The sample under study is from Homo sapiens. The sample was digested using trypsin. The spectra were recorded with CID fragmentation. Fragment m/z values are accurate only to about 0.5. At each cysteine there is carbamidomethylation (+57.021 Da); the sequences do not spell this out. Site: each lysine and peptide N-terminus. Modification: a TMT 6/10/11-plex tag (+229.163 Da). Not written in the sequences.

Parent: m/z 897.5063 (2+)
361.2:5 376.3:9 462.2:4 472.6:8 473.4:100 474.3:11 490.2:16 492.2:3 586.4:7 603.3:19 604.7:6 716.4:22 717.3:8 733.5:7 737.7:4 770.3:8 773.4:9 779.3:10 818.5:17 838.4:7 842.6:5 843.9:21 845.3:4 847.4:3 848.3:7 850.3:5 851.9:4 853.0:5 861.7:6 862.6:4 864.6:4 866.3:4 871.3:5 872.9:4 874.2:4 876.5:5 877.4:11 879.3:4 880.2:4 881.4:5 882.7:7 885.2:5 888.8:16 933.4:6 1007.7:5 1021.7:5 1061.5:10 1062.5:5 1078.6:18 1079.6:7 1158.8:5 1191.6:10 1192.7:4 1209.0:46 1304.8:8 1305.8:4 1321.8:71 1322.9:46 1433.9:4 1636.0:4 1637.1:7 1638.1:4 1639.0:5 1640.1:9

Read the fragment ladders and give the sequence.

Precursor neutral mass is 1792.998 Da (m/z 897.5063, charge state 2+).

y ladder as read from the C-terminus, with water plus a proton (19.018) as the base:
y1 376.3: +357.3 = K(+229.16)
y2 473.4: +97.1 = P
y3 586.4: +113.0 = L/I
y4 733.5: +147.1 = F
y5 861.7: +128.2 = Q
y6 1021.7: +160.0 = C(+57.02)
y7 1078.6: +56.9 = G
y9 1304.8: +226.2 = a mass that would fit E + P, or L/I + L/I
y10 1433.9: +129.1 = E
Gap from the last y ion to MH+: 360.1 = M with the terminal +229.16

b series, reading in from the N-terminus, initial value a proton (1.007):
b1 361.2: +360.2 = M with the terminal +229.16
b2 490.2: +129.0 = E
b3 603.3: +113.1 = L/I
b4 716.4: +113.1 = L/I
b5 773.4: +57.0 = G
b6 933.4: +160.0 = C(+57.02)
b7 1061.5: +128.1 = Q
b9 1321.8: +260.3 = a mass that would fit E + M, or F + L/I, or L/I + M(+15.99), or P + Y
Taking water and the last b ion from MH+ leaves 454.2 = a mass that would fit K(+229.16) + P

Matched to MELLGCQFIPK, 1792.999 Da calc. The steps do not tell L from I, so the letters chosen there are not shown by the ladders.

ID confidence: 99%
Annotated peaks:
376.3: y1
473.4: y2
586.4: y3
733.5: y4
861.7: y5
1021.7: y6
1078.6: y7
1304.8: y9
1433.9: y10
361.2: b1
490.2: b2
603.3: b3
716.4: b4
773.4: b5
933.4: b6
1061.5: b7
1321.8: b9
462.2: a2
1191.6: y8 or b8-NH3
888.8: precursor-H2O++
474.3: y2 iso1
717.3: b4 iso1
1062.5: b7 iso1
1079.6: y7 iso1
1305.8: y9 iso1
1322.9: b9 iso1